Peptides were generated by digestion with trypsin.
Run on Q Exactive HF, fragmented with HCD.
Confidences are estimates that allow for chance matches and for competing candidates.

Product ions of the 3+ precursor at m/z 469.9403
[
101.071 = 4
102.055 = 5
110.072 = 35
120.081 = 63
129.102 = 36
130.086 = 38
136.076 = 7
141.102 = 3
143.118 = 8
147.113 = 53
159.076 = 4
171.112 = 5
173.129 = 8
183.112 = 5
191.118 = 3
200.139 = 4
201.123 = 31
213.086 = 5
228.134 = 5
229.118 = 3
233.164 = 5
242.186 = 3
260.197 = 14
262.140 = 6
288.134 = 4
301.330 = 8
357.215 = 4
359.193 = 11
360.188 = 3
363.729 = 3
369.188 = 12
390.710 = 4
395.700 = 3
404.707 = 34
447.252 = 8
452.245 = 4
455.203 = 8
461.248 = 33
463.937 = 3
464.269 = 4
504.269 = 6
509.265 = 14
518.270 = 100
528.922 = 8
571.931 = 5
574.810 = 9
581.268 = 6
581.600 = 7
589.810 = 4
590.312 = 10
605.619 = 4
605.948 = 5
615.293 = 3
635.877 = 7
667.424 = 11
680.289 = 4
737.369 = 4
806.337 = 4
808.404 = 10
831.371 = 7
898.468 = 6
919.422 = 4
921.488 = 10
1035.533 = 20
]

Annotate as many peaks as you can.
| m/z | ion |
|---|---|
| 147.113 | y1 |
| 260.197 | y2 |
| 635.877 | y11^2 |
| 737.369 | b6 |
| 369.188 | b6^2 |
| 808.404 | b7 |
| 404.707 | b7^2 |
| 921.488 | b8 |
| 461.248 | b8^2 |
| 1035.533 | b9 |
| 518.270 | b9^2 |
| 574.810 | b10^2 |
| 129.102 | y1-H2O |
| 130.086 | y1-NH3 |
| 242.186 | y2-H2O |
| 395.700 | b7-H2O^2 |
| 452.245 | b8-H2O^2 |
| 509.265 | b9-H2O^2 |
| 463.937 | prec-H2O^3 |
| 464.269 | prec-NH3^3 |
| 200.139 | internal-IN-CO |
| 228.134 | internal-IN |
| 101.071 | Imm-Q |
| 110.072 | Imm-H |

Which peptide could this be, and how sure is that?
HSRLQDAINILK (prob. 0.99)

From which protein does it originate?
Leucine-rich PPR motif-containing protein, mitochondrial (Lrpprc, Q6PB66), residues 760 to 771.

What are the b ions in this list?
b6, b7, b8, b9 and b10.

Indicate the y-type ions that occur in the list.
y1, y2 and y11.

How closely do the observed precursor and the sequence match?
The calculated m/z is 469.9404, so the error is -0.2 ppm.